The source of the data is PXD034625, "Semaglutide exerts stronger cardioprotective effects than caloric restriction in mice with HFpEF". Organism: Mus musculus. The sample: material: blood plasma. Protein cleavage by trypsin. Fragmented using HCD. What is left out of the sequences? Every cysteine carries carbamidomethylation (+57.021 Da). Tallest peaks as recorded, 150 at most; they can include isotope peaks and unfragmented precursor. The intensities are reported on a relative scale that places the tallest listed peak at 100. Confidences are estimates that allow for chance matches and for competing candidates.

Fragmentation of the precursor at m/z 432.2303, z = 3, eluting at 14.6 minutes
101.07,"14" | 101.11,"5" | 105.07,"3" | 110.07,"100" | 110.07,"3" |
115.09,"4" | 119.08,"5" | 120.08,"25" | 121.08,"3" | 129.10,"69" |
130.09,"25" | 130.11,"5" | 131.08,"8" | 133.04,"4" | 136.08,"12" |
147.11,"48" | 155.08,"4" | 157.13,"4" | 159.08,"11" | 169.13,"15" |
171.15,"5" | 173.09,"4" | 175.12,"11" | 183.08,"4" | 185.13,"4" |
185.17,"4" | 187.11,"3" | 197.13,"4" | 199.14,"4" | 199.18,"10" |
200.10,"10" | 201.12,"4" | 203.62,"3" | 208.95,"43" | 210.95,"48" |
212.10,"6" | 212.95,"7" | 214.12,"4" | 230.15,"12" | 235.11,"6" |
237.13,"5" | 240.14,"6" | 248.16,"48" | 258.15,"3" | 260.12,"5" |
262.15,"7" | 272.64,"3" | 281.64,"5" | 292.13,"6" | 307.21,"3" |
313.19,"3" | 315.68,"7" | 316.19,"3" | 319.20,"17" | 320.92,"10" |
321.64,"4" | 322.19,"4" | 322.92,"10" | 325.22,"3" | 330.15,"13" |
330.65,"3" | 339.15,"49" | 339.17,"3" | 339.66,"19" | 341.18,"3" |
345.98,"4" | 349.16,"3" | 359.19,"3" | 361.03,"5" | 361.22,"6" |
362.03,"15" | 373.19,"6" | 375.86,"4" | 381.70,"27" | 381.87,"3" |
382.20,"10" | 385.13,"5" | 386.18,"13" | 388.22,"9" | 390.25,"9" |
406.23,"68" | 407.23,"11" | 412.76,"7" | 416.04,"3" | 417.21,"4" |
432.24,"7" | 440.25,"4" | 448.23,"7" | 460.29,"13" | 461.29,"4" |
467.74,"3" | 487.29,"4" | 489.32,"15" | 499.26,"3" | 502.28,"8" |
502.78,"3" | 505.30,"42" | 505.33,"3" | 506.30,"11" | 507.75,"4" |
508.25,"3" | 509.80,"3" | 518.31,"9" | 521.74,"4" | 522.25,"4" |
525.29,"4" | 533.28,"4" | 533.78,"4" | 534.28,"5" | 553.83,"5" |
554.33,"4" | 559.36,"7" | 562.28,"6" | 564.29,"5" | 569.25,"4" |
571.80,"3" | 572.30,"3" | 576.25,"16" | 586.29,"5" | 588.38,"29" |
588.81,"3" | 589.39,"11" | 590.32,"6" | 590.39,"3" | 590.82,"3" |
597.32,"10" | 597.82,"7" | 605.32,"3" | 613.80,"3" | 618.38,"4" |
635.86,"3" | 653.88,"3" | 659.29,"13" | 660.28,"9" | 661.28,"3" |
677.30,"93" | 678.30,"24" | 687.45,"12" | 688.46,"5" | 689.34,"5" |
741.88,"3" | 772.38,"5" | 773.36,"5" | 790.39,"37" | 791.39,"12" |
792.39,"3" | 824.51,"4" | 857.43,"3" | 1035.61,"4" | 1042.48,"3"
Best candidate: TW[Trp->Kynurenin]RNDLVSATK
Confidence: fairly high, 90%
Modified residues: oxidation to kynurenine on W2
Elemental formula: C55H91N17O19
Calculated monoisotopic mass: 1293.6677 Da
Precursor mass error: +1.0 ppm
Backbone bonds with an ion: 10 of 10
Species: Mus musculus
Precursor neutral mass: 1293.669 Da
Stretches of unproven order: none
Peak annotations: immonium K 101.11, y(1)-18 129.10, y(1)-17 130.09, y(1)-18 iso1 130.11, SA-28 internal 131.08, y(1) 147.11, AT-18 internal 155.08, SA internal 159.08, AT internal 173.09, VS internal 187.11, y(4)^2+ 203.62, y(2)-18 230.15, VSA-18 internal 240.14, y(2) 248.16, VSA internal 258.15, SAT internal 260.12, b(4)-18^2+ 272.64, b(4)^2+ 281.64, b(2) 292.13, y(3) 319.20, b(5)-18^2+ 330.15, b(5)-18^2+ iso1 330.65, b(5)^2+ 339.15, b(5)^2+ iso1 339.66, VSAT internal 359.19, RND internal 386.18, y(4)-18 388.22, y(4) 406.23, y(4) iso1 407.23, b(3) 448.23, y(5)-18 487.29, RNDL internal 499.26, y(9)^2+ 502.28, y(9)^2+ iso1 502.78, y(5) 505.30, y(5) iso1 506.30, a(4) 534.28, b(4) 562.28, W[Trp->Kynurenin]RND internal 576.25, y(10)-17^2+ 588.81, y(10)^2+ 597.32, y(10)^2+ iso1 597.82, y(6) 618.38, b(5)-18 659.29, b(5)-17 660.28, b(5)-17 iso1 661.28, b(5) 677.30, b(5) iso1 678.30, b(6)-18 772.38, b(6)-17 773.36, b(6) 790.39, b(6) iso1 791.39, b(6) iso2 792.39